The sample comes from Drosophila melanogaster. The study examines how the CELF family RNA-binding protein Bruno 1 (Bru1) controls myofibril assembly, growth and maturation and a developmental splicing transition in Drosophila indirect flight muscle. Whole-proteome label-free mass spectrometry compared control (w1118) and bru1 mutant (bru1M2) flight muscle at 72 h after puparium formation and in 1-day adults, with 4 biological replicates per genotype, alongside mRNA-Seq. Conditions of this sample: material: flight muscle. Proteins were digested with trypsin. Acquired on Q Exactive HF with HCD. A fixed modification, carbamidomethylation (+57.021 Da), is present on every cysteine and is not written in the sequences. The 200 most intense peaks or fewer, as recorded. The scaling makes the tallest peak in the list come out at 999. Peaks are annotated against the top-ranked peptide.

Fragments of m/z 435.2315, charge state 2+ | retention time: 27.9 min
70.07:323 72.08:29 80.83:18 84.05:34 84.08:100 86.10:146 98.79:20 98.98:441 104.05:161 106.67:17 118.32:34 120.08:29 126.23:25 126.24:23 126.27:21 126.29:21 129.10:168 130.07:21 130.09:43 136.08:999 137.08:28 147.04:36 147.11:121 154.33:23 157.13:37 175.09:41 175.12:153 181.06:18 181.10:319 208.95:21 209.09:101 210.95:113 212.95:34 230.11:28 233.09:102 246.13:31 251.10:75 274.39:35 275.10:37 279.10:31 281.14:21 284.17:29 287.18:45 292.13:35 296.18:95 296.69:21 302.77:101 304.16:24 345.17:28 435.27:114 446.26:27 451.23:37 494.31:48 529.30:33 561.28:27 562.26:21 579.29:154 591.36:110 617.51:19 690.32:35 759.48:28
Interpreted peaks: 136.08 -> immonium Y, 70.07 -> immonium P, 129.10 -> y1-H2O, 86.10 -> immonium L/I, 147.11 -> y1, 591.36 -> y5, 84.08 -> immonium K-NH3, 296.18 -> y5^2, 251.10 -> a2, 494.31 -> y4, 130.09 -> y1-NH3, 279.10 -> b2, 284.17 -> y2, 137.08 -> immonium Y 13C, 296.69 -> y5^2 13C
Top candidate: YDPPLHK
Confidence: probable
Theoretical neutral mass: 868.4443 Da
Error: +4.8 ppm
Bonds covered: 4 of 6
From protein: Large ribosomal subunit protein bL9m (mRpL9, Q9VF89)
Position in protein: 33-39
Protein's organism: Drosophila melanogaster
Neutral mass: 868.448 Da